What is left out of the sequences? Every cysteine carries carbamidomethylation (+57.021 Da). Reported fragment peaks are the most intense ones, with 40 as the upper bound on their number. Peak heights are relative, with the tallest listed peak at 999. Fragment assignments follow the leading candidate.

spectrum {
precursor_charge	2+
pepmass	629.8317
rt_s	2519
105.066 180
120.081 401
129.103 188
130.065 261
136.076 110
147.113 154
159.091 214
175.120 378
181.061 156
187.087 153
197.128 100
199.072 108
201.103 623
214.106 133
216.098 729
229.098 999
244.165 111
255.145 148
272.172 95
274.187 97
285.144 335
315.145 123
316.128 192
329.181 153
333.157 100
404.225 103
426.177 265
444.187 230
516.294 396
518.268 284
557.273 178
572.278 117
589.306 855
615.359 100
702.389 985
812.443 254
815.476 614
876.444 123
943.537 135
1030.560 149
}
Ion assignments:
- b1, 229.10
- y7, 702.39
- y6, 589.31
- int. SQ, 216.10
- a1, 201.10
- y8, 815.48
- y1, 175.12
- y5, 518.27
- b3-18, 426.18
- b3, 444.19
- imm(W), 159.09
- b2, 316.13
- b4, 557.27
- int. SQL, 329.18
- y10, 1030.56
- y9, 943.54
- y6-17, 572.28
- y4, 404.23
Peptide call: [+42.0106]-WSQLLANSAAR (firm)
Molecular formula: C55H87N17O17
Theoretical neutral mass: 1257.6466 Da
Mass error: +1.8 ppm
Matched intensity: 65%
Organism: Homo sapiens

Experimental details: In terms of species, the sample is from Homo sapiens. Sample conditions: run type: fraction series; material: post-mortem brain tissue; clinical group: dementia; fraction: ERLIC fraction 04. Digested with trypsin. Frag. method: HCD.